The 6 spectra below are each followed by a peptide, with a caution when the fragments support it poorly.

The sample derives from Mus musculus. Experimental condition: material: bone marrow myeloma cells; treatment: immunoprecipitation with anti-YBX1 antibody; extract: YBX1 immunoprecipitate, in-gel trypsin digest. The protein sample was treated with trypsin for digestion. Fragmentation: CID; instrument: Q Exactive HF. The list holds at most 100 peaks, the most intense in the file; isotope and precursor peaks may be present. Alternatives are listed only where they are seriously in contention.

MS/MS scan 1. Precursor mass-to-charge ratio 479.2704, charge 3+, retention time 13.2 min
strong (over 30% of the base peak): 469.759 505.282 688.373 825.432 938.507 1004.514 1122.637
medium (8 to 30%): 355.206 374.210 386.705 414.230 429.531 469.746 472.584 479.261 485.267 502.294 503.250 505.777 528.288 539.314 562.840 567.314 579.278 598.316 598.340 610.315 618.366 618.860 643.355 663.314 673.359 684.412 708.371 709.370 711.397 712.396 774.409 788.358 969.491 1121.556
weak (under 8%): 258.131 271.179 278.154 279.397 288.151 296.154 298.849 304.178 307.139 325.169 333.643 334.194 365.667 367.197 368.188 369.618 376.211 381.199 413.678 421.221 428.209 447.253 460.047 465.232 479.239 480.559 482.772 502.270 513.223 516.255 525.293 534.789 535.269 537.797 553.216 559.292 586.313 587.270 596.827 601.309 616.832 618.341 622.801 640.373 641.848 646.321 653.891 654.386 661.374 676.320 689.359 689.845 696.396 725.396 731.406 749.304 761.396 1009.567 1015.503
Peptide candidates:
1. EAILAIHK[+57.0215]EAQR - 0.70
Precursor neutral mass: 1434.789 Da
Ion assignments:
825.432 y6
1122.637 y9
505.282 y8 2+
688.373 y5
469.759 y7 2+
938.507 y7
567.314 b10 2+
618.366 y10 2+
503.250 y4
374.210 y3
653.891 y11 2+
1009.567 y8

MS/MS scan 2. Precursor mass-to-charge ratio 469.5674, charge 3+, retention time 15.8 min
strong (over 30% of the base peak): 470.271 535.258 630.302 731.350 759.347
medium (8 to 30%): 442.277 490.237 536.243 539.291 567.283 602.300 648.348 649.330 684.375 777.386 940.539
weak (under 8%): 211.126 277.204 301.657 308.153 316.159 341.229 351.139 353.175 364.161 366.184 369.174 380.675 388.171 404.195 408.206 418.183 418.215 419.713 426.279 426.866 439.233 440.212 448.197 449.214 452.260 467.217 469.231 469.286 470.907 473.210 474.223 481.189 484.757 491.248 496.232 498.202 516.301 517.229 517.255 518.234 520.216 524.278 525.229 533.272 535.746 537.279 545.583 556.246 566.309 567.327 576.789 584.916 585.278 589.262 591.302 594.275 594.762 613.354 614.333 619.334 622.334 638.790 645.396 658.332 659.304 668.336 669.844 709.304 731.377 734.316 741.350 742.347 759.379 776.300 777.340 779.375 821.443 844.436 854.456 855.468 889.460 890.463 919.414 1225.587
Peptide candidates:
1. ARLEC[+57.0215]EINT[-18.0106]YR - 0.85
Calculated mass: 1405.6772 Da
Precursor neutral mass: 1405.680 Da
Stretches of unproven order: R2-L3, E4-C5, N8-R11
Ion assignments:
535.258 y4
759.347 b6
630.302 b5
731.350 a6
648.348 y5
777.386 y6
404.195 y3-NH3
452.260 b4-H2O
440.212 int(EINT[-18.0106])
668.336 y10 2+
316.159 y5-NH3 2+
341.229 b3
525.229 y8-NH3 2+
919.414 y7-H2O
741.350 b6-H2O
517.255 y4-H2O
759.379 y6-H2O

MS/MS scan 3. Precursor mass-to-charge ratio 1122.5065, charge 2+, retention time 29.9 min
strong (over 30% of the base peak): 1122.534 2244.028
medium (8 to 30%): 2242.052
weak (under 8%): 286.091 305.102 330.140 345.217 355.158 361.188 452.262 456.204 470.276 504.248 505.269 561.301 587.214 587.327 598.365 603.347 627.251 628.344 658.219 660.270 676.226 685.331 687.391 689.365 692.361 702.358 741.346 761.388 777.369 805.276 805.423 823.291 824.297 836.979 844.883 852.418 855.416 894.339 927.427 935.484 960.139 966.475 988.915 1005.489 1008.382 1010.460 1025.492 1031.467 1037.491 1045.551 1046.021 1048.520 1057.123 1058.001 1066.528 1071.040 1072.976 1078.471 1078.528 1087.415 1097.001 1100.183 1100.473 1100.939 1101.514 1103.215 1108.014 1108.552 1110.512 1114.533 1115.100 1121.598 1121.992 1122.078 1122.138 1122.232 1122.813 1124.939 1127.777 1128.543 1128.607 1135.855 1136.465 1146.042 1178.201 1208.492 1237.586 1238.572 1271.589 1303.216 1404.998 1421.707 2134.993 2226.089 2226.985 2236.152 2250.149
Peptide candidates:
1. [+43.0058]-EMEENFALEAANYQDTIGR - 0.35
Precursor neutral mass: 2242.998 Da
Ion assignments:
805.276 b6-H2O
1237.586 y11
966.475 y8
823.291 b6
1108.552 y10
824.297 b6 isotope
852.418 y7
561.301 y5
689.365 y6
1037.491 y9
1136.465 b9
658.219 b5-H2O
1421.707 y13
894.339 b7
676.226 b5
702.358 y13-H2O 2+
286.091 b2-H2O

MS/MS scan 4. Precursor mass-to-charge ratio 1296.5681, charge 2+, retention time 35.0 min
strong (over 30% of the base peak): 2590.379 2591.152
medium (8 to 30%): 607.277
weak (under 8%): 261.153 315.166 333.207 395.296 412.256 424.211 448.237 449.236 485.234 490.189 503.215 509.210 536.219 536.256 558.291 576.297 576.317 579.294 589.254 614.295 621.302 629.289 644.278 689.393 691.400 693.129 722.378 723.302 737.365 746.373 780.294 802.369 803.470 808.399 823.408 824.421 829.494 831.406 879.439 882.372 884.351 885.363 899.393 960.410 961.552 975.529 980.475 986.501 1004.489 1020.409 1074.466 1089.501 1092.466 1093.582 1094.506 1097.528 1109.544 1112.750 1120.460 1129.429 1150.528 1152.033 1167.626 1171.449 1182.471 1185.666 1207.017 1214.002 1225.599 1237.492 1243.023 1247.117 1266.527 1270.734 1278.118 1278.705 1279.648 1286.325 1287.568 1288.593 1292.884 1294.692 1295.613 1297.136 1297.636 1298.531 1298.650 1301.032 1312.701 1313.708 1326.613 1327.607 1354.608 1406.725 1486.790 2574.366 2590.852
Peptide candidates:
1. YETNVDYSFFTEPVSC[+57.0215]EVYNK isolated at M+1 - 0.50
Precursor neutral mass: 2591.122 Da (M+1 peak)
Ion assignments:
607.277 b5
589.254 b5-H2O
424.211 y3
490.189 b4-H2O
261.153 y2
1287.568 precursor-NH3 2+
1266.527 b10
882.372 y7-NH3
899.393 y7

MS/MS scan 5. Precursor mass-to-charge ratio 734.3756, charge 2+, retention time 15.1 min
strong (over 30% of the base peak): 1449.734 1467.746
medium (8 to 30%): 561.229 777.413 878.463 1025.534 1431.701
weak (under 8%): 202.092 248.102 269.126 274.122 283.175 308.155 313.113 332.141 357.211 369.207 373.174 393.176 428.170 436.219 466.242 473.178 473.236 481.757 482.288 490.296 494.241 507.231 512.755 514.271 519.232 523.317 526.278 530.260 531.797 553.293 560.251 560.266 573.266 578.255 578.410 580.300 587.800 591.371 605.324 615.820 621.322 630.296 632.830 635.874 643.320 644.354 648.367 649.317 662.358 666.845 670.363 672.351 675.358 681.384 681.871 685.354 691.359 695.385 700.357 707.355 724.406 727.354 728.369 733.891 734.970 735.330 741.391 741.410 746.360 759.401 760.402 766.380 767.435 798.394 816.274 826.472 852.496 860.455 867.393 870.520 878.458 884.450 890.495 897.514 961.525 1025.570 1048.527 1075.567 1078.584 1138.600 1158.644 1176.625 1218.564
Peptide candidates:
1. SGNALFHASTLH[+57.0215]R - 0.40
Precursor neutral mass: 1466.737 Da
Ion assignments:
1467.746 precursor
1025.534 y8
878.458 y7
741.391 y6
727.354 b7
313.113 b4-NH3
1138.600 y9
482.288 y3
605.324 y10 2+
670.363 y5
662.358 y11 2+
573.266 b6-NH3
798.394 b8
860.455 y7-H2O

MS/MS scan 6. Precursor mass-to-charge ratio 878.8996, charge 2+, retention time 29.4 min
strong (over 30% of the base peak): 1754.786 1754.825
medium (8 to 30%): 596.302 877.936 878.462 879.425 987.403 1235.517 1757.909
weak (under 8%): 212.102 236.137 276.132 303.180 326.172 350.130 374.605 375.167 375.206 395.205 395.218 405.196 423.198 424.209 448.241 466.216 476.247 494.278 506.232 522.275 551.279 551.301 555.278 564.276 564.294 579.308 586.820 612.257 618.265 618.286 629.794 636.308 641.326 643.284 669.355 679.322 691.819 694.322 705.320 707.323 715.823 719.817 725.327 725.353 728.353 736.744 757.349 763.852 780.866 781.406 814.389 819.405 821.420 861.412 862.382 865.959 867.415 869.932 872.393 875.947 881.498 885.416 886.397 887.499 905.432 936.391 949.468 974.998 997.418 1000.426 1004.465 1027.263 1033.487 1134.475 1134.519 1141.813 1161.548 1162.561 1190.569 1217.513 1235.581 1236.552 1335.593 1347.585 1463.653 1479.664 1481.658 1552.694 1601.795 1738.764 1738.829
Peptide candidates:
1. GFAFVTFDDH[+57.0215]DSVDK - 0.60
2. GFAFVTFDDHD[+57.0215]SVDK - 0.15
Positional isomers that this scan does not fully resolve.
Precursor neutral mass: 1755.785 Da
Ion assignments (best match):
1235.517 y10
987.403 y8
1552.694 y13
276.132 b3
522.275 b5
757.349 y6
1481.658 y12
1134.475 y9
1463.653 y12-H2O
423.198 b4
618.265 y10 2+
494.278 a5
448.241 y4
1217.513 y10-H2O
867.415 b8-H2O
405.196 b4-H2O
885.416 b8